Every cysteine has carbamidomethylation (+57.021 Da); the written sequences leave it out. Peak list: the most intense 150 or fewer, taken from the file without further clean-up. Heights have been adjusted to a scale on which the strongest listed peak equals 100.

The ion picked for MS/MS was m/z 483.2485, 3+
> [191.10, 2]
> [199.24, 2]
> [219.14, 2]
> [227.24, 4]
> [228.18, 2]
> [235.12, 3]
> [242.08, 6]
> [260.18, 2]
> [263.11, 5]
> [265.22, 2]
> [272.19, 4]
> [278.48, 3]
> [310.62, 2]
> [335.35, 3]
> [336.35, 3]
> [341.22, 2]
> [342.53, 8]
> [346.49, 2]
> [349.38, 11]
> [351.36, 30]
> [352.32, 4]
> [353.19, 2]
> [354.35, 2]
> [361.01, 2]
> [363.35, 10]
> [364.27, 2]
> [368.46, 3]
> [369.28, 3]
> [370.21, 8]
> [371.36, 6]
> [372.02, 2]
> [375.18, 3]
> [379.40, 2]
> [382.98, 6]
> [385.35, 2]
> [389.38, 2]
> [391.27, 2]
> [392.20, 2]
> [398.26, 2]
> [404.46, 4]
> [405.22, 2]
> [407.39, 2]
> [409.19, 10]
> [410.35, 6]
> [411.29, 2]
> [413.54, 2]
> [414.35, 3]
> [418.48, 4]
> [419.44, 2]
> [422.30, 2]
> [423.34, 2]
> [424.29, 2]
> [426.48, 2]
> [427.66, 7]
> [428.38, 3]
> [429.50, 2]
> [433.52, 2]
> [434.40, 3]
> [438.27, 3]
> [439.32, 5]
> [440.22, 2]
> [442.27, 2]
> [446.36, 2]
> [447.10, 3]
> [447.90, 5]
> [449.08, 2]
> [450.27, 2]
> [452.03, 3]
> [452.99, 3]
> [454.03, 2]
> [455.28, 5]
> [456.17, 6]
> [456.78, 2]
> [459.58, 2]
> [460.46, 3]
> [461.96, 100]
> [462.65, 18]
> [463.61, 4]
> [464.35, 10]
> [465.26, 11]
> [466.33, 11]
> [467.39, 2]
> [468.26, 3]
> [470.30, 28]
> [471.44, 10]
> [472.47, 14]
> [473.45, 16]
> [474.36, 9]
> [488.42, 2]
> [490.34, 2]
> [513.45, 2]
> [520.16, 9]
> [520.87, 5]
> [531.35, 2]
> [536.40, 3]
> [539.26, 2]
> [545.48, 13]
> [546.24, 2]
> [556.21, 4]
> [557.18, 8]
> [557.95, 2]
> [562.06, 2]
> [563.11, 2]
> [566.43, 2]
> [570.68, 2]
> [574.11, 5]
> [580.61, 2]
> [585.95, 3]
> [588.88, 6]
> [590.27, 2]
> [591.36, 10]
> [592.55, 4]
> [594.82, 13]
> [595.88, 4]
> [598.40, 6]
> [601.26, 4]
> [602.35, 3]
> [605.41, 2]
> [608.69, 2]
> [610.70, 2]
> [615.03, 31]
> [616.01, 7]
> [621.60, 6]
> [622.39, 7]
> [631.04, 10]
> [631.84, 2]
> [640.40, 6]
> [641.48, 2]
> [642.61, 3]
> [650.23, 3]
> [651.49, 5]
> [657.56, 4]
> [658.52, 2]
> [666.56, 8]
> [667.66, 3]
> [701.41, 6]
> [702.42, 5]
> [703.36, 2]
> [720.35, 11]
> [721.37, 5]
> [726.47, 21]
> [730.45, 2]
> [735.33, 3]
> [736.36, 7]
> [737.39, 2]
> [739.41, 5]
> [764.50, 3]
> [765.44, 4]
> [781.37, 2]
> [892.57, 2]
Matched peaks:
- 260.18: y2
- 472.47: y4
- 764.50: y6
- 520.16: y8 2+
- 272.19: b2
- 409.19: b3
- 556.21: b4
- 545.48: b8 2+
- 594.82: b9 2+
Best candidate: RN(+0.98)HM(+15.99)QYEIVIK
Reliability: medium
Neutral mass: 1446.724 Da

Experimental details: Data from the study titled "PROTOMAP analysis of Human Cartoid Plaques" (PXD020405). The material is from Homo sapiens. Experimental condition: material: carotid atherosclerotic plaque tissue; clinical group: carotid atherosclerosis; method: SDS-PAGE in-gel tryptic digest, label-free LC-MS/MS; fraction: gel band 2. The protease used was trypsin. Tandem mass spectra were obtained by CID. Low-resolution MS/MS; allow 0.5 m/z on fragment masses.